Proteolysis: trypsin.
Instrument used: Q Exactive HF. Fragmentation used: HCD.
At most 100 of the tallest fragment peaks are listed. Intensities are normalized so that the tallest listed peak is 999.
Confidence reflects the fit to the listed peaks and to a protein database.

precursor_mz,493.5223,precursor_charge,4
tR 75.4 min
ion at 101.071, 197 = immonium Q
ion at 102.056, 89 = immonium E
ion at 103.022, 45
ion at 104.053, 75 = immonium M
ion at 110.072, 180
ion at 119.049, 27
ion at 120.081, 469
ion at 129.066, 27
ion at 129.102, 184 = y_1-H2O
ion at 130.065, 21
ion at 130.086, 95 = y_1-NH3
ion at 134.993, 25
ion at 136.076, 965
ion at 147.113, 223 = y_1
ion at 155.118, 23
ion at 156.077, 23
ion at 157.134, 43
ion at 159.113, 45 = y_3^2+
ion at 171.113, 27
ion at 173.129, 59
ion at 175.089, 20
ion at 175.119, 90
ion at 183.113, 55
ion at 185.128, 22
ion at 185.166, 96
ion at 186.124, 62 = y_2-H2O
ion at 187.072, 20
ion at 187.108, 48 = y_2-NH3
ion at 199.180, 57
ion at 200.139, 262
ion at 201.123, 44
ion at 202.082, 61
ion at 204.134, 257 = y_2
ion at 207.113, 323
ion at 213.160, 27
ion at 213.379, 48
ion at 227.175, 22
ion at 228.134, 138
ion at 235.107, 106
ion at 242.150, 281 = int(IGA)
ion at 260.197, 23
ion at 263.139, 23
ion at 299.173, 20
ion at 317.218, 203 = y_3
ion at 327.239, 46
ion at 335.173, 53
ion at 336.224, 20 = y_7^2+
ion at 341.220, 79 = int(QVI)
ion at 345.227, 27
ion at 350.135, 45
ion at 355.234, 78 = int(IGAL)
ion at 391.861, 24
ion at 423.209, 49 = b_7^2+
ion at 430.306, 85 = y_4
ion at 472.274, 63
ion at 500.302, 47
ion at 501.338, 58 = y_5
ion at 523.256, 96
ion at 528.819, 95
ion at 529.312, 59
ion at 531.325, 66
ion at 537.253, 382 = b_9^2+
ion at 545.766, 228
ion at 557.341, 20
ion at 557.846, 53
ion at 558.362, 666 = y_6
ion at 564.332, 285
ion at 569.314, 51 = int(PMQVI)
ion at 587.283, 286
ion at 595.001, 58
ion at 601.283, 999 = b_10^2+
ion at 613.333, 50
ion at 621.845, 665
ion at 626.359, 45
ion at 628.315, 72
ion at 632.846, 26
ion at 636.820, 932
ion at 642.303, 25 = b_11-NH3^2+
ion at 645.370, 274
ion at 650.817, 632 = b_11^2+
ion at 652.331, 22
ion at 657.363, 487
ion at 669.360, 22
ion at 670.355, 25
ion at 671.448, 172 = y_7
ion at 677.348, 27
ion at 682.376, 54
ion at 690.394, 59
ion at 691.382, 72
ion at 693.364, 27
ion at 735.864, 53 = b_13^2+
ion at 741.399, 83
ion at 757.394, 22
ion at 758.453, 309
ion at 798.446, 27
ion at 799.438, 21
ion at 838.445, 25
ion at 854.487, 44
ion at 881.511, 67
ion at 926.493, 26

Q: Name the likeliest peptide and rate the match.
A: MRSQEGRPMQVIGALIGK
Assignment confidence: confident

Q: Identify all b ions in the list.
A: b7, b9, b10, b11 and b13.

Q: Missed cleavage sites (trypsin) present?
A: Yes, 1: after R2.

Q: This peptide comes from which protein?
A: COP9 signalosome complex subunit 6 (Cops6, O88545), residues 55 to 72.